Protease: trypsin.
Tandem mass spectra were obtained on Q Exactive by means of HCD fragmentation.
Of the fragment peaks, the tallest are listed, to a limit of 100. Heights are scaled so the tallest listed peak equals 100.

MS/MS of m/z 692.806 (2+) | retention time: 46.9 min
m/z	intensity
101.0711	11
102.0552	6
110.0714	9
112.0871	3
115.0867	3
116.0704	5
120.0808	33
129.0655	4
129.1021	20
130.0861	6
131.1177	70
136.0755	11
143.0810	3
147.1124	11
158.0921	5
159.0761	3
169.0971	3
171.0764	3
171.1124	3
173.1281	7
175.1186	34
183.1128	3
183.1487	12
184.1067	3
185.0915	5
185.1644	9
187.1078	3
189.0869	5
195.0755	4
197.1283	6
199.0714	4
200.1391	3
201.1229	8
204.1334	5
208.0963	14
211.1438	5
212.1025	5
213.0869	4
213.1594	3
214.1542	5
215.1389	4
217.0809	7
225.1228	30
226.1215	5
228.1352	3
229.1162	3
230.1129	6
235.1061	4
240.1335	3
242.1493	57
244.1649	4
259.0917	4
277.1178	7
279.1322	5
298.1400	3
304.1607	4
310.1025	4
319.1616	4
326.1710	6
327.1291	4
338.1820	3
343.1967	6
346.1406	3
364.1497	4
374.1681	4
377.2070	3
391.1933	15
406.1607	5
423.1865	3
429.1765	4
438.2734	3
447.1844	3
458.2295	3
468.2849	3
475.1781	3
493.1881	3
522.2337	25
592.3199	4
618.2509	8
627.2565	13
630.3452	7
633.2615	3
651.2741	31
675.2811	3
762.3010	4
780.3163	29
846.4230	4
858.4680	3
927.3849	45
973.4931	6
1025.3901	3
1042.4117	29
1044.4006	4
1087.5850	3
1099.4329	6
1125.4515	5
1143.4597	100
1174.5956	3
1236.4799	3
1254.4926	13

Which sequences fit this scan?
LQTDFEEMSER (0.99)

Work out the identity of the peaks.
1143.4597: y9+; 242.1493: b2+; 927.3849: y7+; 175.1186: y1+; 120.0808: imm(F); 651.2741: y5+; 225.1228: b2-NH3+; 1042.4117: y8+; 780.3163: y6+; 522.2337: y4+; 391.1933: y3+; 627.2565: y10-H2O++; 1254.4926: y10-NH3+; 101.0711: imm(Q); 217.0809: TD internal; 277.1178: FE internal; 343.1967: b3+; 230.1129: QT internal; 326.1710: b3-NH3+; 102.0552: imm(E); 1125.4515: y9-H2O+; 212.1025: QT-H2O internal; 214.1542: a2+; 158.0921: y1-NH3+; 189.0869: TD-CO internal; 406.1607: FEE internal; 762.3010: y6-H2O+; 304.1607: y2+; 259.0917: EE internal; 374.1681: y3-NH3+; 364.1497: TDF internal; 199.0714: TD-H2O internal; 633.2615: y5-H2O+; 1025.3901: y8-NH3+; 346.1406: TDF-H2O internal; 112.0871: imm(R-NH3); 493.1881: TDFE internal